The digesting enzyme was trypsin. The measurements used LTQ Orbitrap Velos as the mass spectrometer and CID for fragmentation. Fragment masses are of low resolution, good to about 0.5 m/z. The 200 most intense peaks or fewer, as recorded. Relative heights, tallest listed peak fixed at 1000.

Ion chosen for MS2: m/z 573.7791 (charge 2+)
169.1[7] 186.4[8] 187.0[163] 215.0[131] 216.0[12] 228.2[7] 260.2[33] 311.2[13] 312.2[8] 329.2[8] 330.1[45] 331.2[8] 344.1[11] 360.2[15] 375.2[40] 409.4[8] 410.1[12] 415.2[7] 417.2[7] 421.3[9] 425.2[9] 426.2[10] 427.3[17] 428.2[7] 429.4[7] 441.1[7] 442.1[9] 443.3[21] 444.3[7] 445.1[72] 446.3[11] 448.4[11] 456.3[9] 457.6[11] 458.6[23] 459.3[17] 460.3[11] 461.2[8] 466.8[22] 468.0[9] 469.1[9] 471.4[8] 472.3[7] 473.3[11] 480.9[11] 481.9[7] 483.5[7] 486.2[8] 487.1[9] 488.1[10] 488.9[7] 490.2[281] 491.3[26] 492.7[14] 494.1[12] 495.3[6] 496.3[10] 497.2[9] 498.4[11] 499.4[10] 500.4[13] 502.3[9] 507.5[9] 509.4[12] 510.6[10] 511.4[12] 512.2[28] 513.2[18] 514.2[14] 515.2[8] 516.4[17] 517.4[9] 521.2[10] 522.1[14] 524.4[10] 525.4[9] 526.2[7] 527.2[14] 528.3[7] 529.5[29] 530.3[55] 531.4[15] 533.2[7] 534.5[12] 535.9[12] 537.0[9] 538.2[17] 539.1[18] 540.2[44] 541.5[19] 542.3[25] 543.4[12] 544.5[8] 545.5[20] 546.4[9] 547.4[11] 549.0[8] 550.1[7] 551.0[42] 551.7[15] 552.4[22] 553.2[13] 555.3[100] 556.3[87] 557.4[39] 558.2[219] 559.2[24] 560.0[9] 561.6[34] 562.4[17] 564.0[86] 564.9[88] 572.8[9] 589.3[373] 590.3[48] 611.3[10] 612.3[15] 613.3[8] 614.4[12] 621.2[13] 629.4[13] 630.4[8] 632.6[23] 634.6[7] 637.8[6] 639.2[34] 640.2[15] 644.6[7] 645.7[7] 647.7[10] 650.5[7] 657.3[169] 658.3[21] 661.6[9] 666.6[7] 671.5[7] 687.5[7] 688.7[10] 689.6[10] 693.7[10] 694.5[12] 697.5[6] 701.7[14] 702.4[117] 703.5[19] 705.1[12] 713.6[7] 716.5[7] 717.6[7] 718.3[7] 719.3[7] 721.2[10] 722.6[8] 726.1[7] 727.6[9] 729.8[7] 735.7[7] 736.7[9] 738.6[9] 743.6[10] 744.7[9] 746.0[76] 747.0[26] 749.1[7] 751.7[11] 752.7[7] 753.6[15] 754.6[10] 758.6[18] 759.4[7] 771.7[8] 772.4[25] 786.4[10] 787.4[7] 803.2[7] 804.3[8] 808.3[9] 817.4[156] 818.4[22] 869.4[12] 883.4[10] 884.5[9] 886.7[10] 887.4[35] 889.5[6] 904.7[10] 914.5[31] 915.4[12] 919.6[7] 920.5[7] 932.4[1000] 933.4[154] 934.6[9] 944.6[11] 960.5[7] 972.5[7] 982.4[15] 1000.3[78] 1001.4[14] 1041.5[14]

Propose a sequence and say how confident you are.
- DVDDLVDDIK | 0.99

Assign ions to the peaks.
{"932.4": "y8", "589.3": "y5", "490.2": "y4", "558.2": "b5", "657.3": "b6", "187.0": "a2", "817.4": "y7", "933.4": "y8 isotope", "215.0": "b2", "702.4": "y6", "564.9": "precursor-H2O^2+", "1000.3": "b9", "445.1": "b4", "530.3": "a5", "590.3": "y5 isotope", "330.1": "b3", "540.2": "b5-H2O", "375.2": "y3", "887.4": "b8", "639.2": "b6-H2O", "260.2": "y2", "914.5": "y8-H2O", "491.3": "y4 isotope", "772.4": "b7", "559.2": "b5 isotope", "818.4": "y7 isotope", "466.8": "y8^2+", "658.3": "b6 isotope", "703.5": "y6 isotope", "640.2": "b6-H2O isotope", "1001.4": "b9 isotope", "915.4": "y8-H2O isotope", "446.3": "b4 isotope"}

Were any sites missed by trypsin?
No missed sites.

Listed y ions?
y2, y3, y4, y5, y6, y7 and y8.

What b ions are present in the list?
b2, b3, b4, b5, b6, b7, b8 and b9.

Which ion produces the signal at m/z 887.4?
The peak at m/z 887.4 is assigned to b8, which represents the first 8 residues (DVDDLVDD), charge 1+.